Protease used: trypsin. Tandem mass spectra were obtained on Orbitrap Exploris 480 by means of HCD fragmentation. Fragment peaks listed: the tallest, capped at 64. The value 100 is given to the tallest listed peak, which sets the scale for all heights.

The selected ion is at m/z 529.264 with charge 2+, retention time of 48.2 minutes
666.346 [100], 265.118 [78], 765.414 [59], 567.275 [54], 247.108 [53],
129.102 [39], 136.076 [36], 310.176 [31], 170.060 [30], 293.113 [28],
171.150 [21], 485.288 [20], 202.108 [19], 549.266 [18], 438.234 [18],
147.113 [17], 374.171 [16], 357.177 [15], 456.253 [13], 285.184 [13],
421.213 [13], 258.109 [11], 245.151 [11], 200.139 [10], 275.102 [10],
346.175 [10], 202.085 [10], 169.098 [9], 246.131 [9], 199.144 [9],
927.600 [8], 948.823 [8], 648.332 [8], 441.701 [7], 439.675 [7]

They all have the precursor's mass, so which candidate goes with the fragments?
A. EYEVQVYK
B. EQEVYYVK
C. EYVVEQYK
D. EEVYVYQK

Best fit: C

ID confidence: 99%
Peak annotations: y1-H2O at 129.10, Y immonium at 136.08, y1 at 147.11, internal-VV-CO at 171.15, internal-VV at 199.14, internal-EQ at 258.11, a2 at 265.12, b2-H2O at 275.10, b2 at 293.11, y2 at 310.18, internal-VEQ at 357.18, b3-H2O at 374.17, y3-NH3 at 421.21, y3 at 438.23, y4-H2O at 549.27, y4 at 567.28, y5-H2O at 648.33, y5 at 666.35, y6 at 765.41